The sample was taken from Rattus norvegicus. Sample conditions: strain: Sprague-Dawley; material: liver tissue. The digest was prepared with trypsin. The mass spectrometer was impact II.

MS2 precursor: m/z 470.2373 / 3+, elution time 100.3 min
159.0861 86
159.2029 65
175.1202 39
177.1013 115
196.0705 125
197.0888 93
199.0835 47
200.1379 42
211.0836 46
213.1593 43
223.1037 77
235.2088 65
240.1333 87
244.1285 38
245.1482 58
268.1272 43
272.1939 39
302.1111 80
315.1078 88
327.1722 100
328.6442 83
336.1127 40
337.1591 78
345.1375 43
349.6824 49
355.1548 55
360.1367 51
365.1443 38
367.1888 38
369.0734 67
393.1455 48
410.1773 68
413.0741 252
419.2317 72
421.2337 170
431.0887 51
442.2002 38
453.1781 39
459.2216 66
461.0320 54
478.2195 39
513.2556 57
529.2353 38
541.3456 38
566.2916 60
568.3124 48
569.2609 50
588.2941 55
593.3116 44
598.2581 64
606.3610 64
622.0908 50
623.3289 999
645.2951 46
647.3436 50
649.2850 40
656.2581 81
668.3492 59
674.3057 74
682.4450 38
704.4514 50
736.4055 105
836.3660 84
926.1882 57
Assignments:
175.12 y1 +R
623.33 y5
736.41 y6 +L
647.34 y11 2+
268.13 b3-H2O
355.15 b4-H2O
656.26 b6-NH3
Likeliest peptide: DGISNWLGFMLR [0.30]